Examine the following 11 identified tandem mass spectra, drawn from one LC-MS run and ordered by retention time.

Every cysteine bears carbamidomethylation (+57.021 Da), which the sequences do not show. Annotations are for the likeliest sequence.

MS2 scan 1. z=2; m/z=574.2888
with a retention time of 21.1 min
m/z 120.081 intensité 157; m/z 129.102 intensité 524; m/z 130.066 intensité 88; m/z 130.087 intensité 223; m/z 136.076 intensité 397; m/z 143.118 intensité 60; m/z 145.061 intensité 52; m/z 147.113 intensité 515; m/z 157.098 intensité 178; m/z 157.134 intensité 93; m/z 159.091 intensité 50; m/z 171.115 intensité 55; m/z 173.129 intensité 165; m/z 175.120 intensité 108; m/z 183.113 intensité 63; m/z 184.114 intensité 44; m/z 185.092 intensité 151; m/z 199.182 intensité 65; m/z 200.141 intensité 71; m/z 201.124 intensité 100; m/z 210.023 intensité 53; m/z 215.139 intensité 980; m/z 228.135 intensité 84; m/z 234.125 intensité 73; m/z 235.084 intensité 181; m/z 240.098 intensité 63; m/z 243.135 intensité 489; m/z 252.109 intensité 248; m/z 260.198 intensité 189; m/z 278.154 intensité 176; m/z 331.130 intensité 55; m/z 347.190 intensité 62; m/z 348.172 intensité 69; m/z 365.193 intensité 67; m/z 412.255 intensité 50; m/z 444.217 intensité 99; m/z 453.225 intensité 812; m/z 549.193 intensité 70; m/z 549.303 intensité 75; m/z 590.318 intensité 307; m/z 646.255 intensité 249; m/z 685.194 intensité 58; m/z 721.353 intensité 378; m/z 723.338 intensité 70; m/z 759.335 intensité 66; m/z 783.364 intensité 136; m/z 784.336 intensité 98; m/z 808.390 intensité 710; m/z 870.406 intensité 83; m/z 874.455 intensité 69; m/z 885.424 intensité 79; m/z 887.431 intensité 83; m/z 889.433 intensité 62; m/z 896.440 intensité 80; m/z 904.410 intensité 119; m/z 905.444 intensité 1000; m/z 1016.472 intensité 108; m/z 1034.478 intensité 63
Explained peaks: y1-H2O 129.102, y1-NH3 130.087, y1 147.113, internal PS-CO 157.098, internal PS 185.092, a2 215.139, b2 243.135, y2 260.198, y8-H2O^2+ 444.217, y8^2+ 453.225, y5 590.318, internal PSMSNE 646.255, y6 721.353, b7 759.335, y7 808.390, y8-H2O 887.431, y8 905.444, y9-H2O 1016.472, y9 1034.478
Best hit: IEPSMSNEIK 99%
Explained intensity: 66%

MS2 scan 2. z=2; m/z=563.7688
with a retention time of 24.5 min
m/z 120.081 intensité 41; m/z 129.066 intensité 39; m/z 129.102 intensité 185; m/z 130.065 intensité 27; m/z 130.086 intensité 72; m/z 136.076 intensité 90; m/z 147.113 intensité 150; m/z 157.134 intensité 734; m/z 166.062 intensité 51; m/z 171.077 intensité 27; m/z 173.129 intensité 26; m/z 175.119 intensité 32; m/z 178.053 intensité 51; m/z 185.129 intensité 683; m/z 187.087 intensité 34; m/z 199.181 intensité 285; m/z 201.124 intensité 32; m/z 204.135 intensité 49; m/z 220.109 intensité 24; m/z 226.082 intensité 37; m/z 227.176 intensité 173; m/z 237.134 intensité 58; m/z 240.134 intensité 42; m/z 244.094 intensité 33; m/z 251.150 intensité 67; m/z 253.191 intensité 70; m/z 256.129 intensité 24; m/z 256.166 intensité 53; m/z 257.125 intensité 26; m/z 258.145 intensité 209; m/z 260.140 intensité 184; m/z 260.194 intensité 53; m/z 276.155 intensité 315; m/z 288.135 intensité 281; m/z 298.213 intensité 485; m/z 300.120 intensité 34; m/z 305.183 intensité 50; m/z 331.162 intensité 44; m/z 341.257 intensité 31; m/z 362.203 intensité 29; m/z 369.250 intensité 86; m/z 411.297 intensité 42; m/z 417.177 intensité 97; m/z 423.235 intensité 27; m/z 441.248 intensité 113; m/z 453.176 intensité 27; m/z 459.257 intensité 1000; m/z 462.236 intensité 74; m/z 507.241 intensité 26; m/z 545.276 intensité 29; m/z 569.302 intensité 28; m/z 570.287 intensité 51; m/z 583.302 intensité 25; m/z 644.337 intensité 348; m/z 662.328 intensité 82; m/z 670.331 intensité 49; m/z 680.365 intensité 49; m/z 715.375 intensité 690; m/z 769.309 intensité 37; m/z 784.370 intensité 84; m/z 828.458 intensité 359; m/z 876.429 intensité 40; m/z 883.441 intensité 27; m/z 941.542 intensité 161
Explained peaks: imm. F 120.081, y1 175.119, b2-H2O 226.082, b2 244.094, y4 583.302, y5 670.331, y6 784.370, y7 883.441
Best hit: ENVNSFNFR 90%
Explained intensity: 4%
Probably co-isolated: AILLAGQPGTGK (2+, m/z 563.34): y1 147.113, b2 185.129, y2 204.135, b3 298.213, y3 305.183, y4 362.203, b4 411.297, y5 459.257, y7 644.337, y8 715.375, y9 828.458, y10 941.542

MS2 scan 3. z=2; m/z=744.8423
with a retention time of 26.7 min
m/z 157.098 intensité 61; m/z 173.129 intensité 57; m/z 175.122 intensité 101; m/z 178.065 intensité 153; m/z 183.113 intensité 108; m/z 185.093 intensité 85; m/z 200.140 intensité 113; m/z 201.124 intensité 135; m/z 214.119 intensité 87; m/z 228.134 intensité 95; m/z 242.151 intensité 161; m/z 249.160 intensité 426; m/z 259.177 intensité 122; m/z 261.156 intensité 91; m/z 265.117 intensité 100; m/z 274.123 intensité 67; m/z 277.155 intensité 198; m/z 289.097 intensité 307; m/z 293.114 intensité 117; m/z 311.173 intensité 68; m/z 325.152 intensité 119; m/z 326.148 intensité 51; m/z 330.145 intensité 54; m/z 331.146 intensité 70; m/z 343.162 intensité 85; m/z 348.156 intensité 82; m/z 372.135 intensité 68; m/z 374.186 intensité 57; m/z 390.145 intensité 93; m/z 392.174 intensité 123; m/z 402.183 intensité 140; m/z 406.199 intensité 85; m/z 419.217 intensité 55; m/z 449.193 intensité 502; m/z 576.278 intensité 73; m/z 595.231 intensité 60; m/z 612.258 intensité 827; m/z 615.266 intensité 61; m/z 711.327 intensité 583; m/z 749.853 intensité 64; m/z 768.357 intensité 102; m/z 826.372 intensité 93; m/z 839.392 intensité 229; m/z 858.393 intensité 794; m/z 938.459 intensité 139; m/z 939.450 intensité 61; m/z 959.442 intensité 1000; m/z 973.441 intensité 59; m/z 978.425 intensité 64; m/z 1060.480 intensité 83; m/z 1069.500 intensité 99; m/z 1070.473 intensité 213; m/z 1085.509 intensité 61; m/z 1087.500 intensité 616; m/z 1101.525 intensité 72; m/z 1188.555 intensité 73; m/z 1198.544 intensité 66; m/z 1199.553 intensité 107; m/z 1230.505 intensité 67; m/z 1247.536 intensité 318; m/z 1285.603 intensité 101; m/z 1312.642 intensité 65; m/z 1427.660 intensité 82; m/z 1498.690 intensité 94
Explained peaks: a2 173.129, b2-H2O 183.113, b2 201.124, y2 261.156, y4 576.278, y6 826.372, y7 973.441, y8 1060.480
Best hit: ISNNSFSYWENK 90%
Explained intensity: 7%

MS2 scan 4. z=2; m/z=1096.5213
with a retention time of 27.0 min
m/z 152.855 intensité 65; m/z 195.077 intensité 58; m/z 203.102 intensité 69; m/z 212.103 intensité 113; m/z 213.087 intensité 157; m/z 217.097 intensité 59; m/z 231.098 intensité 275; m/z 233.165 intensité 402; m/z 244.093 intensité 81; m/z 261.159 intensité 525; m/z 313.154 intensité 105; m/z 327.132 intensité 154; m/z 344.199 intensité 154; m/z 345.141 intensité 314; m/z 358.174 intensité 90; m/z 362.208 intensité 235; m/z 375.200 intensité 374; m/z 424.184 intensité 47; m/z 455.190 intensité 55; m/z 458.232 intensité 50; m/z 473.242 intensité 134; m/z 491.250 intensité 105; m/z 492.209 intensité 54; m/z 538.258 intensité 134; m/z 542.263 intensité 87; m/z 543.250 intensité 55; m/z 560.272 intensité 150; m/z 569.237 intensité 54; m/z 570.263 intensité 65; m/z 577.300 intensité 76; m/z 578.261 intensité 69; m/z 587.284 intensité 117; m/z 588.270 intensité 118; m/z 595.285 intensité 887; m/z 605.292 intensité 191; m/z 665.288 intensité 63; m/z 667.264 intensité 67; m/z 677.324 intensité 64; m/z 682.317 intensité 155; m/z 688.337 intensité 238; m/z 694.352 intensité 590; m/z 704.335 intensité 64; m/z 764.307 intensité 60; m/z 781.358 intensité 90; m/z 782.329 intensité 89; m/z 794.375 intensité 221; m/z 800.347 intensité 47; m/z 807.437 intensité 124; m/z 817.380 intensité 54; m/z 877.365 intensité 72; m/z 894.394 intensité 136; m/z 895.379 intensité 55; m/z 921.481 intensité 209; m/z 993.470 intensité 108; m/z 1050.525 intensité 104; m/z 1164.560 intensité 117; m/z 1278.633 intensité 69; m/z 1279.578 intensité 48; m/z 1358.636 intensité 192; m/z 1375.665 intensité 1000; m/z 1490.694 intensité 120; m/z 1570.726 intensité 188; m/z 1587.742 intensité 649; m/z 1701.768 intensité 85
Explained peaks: internal TE-CO 203.102, internal NP 212.103, internal PD 213.087, internal TE 231.098, a2 233.165, internal EN 244.093, b2 261.159, internal NPD 327.132, b3-H2O 344.199, internal TEN 345.141, y3-NH3 358.174, b3 362.208, y3 375.200, internal NPDP 424.184, internal PNNE 455.190, b4-H2O 473.242, b4 491.250, y4 538.258, a5 577.300, y5-NH3 578.261, b5-H2O 587.284, b5-NH3 588.270, y5 595.285, b5 605.292, internal PDPNNE 667.264, y6-NH3 677.324, internal PNNENI 682.317, y12^2+ 688.337, y6 694.352, y14^2+ 794.375, b7-NH3 800.347, y7 807.437, b7 817.380, y8 921.481, y9 1050.525, y10 1164.560, y12-NH3 1358.636, y12 1375.665, y13 1490.694, y14-NH3 1570.726, y14 1587.742, y15 1701.768
Best hit: FLTENPDPNNENIVGYNNK 99%
Explained intensity: 85%

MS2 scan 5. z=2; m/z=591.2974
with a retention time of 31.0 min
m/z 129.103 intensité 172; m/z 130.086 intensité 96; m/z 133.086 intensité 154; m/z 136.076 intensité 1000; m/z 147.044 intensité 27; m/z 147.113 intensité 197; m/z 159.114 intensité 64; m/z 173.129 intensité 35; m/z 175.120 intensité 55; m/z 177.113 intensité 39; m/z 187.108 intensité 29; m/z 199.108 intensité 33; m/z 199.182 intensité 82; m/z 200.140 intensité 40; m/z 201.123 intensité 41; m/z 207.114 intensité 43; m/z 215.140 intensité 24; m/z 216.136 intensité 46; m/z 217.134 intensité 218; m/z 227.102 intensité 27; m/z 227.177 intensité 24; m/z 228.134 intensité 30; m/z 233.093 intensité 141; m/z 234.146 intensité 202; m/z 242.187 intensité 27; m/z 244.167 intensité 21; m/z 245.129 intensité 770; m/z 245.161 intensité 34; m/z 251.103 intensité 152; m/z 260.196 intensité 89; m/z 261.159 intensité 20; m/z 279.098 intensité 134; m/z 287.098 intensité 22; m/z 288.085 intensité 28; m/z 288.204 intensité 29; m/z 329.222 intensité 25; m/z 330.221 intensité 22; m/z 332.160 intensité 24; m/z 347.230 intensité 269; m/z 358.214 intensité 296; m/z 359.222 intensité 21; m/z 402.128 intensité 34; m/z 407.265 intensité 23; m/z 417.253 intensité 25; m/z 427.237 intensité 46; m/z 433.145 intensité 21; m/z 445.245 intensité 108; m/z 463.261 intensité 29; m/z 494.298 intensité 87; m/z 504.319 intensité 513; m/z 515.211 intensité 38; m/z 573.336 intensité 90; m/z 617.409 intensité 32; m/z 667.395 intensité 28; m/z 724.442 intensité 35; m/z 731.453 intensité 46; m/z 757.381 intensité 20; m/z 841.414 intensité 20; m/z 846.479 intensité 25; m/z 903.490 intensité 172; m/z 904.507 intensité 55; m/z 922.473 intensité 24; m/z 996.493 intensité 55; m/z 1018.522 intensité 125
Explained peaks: y1-H2O 129.103, y1-NH3 130.086, imm. Y 136.076, y1 147.113, internal NI-CO 200.140, internal PF-CO 217.134, internal NI 228.134, y2-H2O 242.187, internal PF 245.129, a2 251.103, y2 260.196, internal FI 261.159, b2 279.098, internal GDN 287.098, internal DGD 288.085, internal IPF 358.214, internal DGDN 402.128, y3 407.265, y4 504.319, y5 617.409, y6 731.453, y7 846.479, y8 903.490, y9 1018.522
Best hit: YDGDNIPFIK 99%
Explained intensity: 66%

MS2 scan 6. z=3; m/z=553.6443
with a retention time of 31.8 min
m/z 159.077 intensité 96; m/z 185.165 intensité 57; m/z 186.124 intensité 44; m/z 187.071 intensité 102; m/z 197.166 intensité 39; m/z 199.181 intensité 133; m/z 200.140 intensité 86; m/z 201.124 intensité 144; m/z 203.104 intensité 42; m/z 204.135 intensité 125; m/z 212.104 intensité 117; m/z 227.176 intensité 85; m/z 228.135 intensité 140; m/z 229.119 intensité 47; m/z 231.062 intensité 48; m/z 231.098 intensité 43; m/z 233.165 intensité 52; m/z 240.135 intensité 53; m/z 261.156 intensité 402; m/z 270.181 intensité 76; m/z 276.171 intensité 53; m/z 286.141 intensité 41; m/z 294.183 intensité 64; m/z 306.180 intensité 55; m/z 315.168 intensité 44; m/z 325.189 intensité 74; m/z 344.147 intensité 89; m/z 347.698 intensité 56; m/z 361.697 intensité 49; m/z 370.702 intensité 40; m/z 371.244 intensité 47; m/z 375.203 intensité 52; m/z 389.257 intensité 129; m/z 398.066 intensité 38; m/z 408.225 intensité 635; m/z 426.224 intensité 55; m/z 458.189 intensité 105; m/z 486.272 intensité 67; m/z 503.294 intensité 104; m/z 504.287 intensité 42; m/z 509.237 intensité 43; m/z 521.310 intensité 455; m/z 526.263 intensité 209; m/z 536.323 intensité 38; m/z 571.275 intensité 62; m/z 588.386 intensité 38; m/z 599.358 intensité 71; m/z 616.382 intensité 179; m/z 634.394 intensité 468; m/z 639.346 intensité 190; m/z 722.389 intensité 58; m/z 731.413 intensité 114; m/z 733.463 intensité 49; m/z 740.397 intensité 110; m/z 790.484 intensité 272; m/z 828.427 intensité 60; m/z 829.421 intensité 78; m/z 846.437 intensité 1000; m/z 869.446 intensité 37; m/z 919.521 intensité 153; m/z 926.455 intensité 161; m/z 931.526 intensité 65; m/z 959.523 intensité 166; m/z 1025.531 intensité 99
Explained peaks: a2 159.077, y2-H2O 186.124, b2 187.071, internal II-CO 199.181, internal NL-CO 200.140, internal TE-CO 203.104, y2 204.135, internal PN 212.104, internal II 227.176, internal NL 228.135, internal TE 231.098, y3 261.156, internal GVI 270.181, internal EGV 286.141, b3 315.168, internal PNL 325.189, b7-H2O^2+ 361.697, b7^2+ 370.702, internal IFGG 375.203, y4 408.225, y5-NH3 504.287, b5-NH3 509.237, y5 521.310, b5 526.263, y6 634.394, b6 639.346, b7-H2O 722.389, y7 733.463, b7 740.397, y8 790.484, b8 869.446, y9 919.521, b9 926.455, b10 1025.531
Best hit: GEKPNLTEGVIIFGGK 99%
Explained intensity: 60%
Probably co-isolated: KFLNIDDIE (2+, m/z 553.79): b2 276.171, b3 389.257, b5 616.382, b6 731.413, b7 846.437, b8 959.523

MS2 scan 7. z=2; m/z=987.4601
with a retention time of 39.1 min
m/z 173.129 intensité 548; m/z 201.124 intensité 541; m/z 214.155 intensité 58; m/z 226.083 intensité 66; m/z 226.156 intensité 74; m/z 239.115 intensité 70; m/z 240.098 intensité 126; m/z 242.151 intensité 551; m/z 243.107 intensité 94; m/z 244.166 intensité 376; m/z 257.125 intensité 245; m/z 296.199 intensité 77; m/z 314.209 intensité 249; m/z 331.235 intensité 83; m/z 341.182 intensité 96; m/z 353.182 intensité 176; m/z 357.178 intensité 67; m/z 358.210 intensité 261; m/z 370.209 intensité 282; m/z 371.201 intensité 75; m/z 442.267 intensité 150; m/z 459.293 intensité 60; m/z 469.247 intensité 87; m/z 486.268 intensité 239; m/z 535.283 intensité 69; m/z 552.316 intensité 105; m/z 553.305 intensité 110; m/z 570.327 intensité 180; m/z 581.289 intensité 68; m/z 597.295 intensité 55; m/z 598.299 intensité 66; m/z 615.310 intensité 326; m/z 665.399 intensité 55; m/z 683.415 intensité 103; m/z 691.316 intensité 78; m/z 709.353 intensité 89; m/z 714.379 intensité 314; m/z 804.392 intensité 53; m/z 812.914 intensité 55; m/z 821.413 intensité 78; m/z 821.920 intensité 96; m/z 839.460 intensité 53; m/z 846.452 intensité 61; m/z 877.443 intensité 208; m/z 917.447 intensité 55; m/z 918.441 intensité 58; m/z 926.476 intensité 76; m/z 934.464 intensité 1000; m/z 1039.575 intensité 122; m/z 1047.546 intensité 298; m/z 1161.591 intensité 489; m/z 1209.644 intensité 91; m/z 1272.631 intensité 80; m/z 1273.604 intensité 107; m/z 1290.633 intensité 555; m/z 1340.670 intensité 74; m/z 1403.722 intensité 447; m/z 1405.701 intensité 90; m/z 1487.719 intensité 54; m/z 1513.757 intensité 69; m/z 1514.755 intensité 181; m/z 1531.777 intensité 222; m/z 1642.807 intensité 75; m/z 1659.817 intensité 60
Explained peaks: b2-NH3 226.083, b2 243.107, y7 846.452, y10 1209.644, y11 1340.670, y12 1487.719
Best hit: NQDEFMSYINMNNIIK 90%
Explained intensity: 4%
Probably co-isolated: SILQQLENLGYVEQNPK (2+, m/z 987.02): b2 201.124, y2 244.166, b3 314.209, y3 358.210, b4 442.267, y4 486.268, b5 570.327, y5 615.310, y6 714.379, y7 877.443, y8 934.464, b9 1039.575, y9 1047.546, y10 1161.591, y11 1290.633, y12 1403.722, y13 1531.777

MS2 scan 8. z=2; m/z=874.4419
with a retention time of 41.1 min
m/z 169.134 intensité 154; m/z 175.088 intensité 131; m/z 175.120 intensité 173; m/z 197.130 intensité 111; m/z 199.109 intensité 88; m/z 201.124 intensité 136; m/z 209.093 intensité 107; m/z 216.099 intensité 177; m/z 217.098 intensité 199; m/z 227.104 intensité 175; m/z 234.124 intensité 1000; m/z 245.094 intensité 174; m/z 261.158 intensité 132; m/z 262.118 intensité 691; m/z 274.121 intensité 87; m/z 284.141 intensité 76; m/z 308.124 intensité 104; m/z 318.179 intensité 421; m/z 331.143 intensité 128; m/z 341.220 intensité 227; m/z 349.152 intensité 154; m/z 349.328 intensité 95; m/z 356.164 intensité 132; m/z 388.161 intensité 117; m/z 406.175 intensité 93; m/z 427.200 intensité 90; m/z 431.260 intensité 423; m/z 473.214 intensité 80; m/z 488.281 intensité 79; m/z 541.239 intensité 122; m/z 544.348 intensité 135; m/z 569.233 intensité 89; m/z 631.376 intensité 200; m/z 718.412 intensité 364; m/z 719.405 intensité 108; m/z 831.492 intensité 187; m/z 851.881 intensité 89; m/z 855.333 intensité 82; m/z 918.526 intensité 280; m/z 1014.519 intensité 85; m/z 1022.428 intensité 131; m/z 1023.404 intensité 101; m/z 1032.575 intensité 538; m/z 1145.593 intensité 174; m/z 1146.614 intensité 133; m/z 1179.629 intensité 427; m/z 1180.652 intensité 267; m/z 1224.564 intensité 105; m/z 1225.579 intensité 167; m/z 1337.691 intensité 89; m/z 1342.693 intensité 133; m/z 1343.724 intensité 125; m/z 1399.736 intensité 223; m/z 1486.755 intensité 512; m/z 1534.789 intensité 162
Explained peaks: internal SL 201.124, a2 234.124, b2-NH3 245.094, y2 261.158, b2 262.118, internal SGY 308.124, y3 318.179, b3-H2O 331.143, b3 349.152, b4-H2O 388.161, b4 406.175, y4 431.260, a5 541.239, y5 544.348, b5 569.233, y6 631.376, y7 718.412, y8 831.492, y9 918.526, y10 1032.575, y11 1179.629, y12 1342.693, y13 1399.736, y14 1486.755
Best hit: NFSGYFNSLSSILGNK 99%
Explained intensity: 63%

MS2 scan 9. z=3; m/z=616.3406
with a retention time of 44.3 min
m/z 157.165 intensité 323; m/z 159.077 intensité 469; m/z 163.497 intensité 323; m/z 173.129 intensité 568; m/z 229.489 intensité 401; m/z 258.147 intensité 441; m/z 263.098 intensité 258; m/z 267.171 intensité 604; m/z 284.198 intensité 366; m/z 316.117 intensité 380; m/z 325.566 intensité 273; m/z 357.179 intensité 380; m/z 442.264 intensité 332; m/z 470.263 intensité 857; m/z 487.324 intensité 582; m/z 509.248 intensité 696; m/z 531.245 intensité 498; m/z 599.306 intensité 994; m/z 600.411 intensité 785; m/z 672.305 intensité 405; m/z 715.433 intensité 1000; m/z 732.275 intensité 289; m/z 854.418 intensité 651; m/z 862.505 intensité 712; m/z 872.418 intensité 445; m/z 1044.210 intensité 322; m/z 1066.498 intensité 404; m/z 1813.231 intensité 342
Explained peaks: internal DIAG 357.179, y5 487.324, b5 509.248, y6 600.411, b6 672.305, y7 715.433, b8-H2O 854.418, y8 862.505, b8 872.418
Best hit: SNVHAYLSIFDIAGLVK 90%
Explained intensity: 40%

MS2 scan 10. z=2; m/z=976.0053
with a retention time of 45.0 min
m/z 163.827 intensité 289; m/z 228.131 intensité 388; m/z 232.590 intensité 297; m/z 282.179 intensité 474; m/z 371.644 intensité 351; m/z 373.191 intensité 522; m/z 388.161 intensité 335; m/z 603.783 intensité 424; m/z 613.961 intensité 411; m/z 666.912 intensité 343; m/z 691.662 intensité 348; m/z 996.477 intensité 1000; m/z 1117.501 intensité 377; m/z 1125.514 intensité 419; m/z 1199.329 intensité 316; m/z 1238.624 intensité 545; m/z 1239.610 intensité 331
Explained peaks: b3 373.191, y8 996.477, y9 1125.514, y10 1238.624
Best hit: VLCLNILEPFQDFNTK 90%
Explained intensity: 35%

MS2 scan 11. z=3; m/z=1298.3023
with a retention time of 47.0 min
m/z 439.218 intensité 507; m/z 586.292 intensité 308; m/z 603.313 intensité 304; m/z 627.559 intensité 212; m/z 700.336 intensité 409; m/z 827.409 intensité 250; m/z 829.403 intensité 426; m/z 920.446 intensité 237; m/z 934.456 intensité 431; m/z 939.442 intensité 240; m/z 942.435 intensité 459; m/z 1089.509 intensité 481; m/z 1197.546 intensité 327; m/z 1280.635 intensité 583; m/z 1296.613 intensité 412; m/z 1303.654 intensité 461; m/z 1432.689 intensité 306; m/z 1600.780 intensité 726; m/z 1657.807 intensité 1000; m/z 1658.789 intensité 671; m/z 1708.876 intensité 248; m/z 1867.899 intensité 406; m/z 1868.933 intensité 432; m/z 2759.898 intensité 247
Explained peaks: y3 439.218, y4 586.292, b5 603.313, y5 700.336, y14^2+ 829.403, y16^2+ 934.456, y7 942.435, y8 1089.509, b10 1197.546, b11 1296.613, y10 1303.654, y11 1432.689, y13 1600.780, y14 1657.807, y16 1867.899
Best hit: FLENVTNTYDVIIVDSSDPIGPAETLFNQNFYEK 90%
Explained intensity: 69%

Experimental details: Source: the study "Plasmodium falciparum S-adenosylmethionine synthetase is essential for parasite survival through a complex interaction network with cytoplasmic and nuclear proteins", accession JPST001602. Biotin labelling (50 µM); streptavidin bead enrichment; SP3 tryptic digestion; nanoLC on HSS-T3 C18 with a 40-min gradient; Orbitrap Exploris 480 positive-mode DDA Top10; label-free quantification in MaxQuant; three technical replicates. Sample details: organism: Plasmodium falciparum; strain: NF54; extract: streptavidin pull-down of biotinylated proteins; method: nanoLC-MS/MS Orbitrap Exploris 480 DDA positive mode. Proteolysis: trypsin. Fragmentation was done with HCD.